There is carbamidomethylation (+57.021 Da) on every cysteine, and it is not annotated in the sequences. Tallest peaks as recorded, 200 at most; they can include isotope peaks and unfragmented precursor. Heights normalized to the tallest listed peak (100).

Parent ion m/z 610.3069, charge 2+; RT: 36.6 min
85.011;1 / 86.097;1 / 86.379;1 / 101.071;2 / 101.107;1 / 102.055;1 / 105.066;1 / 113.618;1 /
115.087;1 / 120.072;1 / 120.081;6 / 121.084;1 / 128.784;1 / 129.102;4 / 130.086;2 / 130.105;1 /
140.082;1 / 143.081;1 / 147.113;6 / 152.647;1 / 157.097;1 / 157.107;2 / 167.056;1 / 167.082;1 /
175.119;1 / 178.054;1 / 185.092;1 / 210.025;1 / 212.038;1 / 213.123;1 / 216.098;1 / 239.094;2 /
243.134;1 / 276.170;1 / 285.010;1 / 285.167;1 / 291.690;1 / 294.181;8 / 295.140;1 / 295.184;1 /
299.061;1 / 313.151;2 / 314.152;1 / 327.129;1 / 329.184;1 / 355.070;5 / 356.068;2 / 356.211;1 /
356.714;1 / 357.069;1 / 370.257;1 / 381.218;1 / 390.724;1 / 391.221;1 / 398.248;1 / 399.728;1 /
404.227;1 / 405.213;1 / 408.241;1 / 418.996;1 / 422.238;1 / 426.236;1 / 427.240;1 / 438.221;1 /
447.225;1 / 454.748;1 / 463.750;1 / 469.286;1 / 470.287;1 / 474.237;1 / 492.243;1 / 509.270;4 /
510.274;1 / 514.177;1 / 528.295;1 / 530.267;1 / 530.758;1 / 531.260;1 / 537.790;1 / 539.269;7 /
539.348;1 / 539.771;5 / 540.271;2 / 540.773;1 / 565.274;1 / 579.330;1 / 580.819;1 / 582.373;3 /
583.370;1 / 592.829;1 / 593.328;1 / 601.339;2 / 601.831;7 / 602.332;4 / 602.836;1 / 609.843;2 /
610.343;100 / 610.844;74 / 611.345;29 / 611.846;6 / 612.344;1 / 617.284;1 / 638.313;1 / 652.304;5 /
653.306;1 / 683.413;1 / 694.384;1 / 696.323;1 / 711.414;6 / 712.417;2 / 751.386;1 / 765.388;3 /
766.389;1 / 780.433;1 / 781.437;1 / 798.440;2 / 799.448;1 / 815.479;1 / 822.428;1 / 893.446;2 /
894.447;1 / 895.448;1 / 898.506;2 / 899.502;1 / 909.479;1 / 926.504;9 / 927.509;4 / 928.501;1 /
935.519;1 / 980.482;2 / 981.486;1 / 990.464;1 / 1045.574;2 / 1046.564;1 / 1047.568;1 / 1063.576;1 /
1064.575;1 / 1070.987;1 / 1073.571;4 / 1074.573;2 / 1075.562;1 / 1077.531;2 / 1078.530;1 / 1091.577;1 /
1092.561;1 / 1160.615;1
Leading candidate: AAPSQISFQDR
Posterior probability: 0.99
Formula: C52H82N16O18 | Calculated monoisotopic mass: 1218.5993 Da | Mass error: -0.0 ppm | Matched intensity: 15% | Cleavages seen: 7 of 10 | Protein: Sll1515 protein (sll1515, P72975) | Stretches of unproven order: F8-D10
Annotated peaks:
y9 2+	539.269
F immonium	120.081
y9 2+ iso1	539.771
y5	652.304
y6	765.388
y8	980.482
int PSQ	313.151
y7	893.446
y9 2+ iso2	540.271
Q immonium	101.071
y1-H2O	157.107
y9	1077.531
y8 iso1	981.486
y5 iso1	653.306
int PSQ-H2O	295.140
y6 iso1	766.389
y1	175.119
a2	115.087
int PSQI	426.236
L/I immonium	86.097
y9-NH3 2+	530.758
y4	565.274
b7-NH3	638.313
y9-NH3 2+ iso1	531.260
y7-H2O 2+	438.221
y9-H2O 2+	530.267
y7 iso1	894.447
y9 2+ iso3	540.773
b2	143.081
y9 iso1	1078.530
F immonium iso1	121.084
int PSQI iso1	427.240
int PSQ iso1	314.152
y7 2+	447.225
y7 iso2	895.448
int SQI	329.184

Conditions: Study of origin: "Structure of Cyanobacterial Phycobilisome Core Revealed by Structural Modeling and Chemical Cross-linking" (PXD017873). The sample derives from Synechocystis sp. PCC 6803 substr. GT-S. Conditions of this sample: treatment: BS3 chemical cross-linking. Enzyme: trypsin. The mass spectrometer was Q Exactive HF.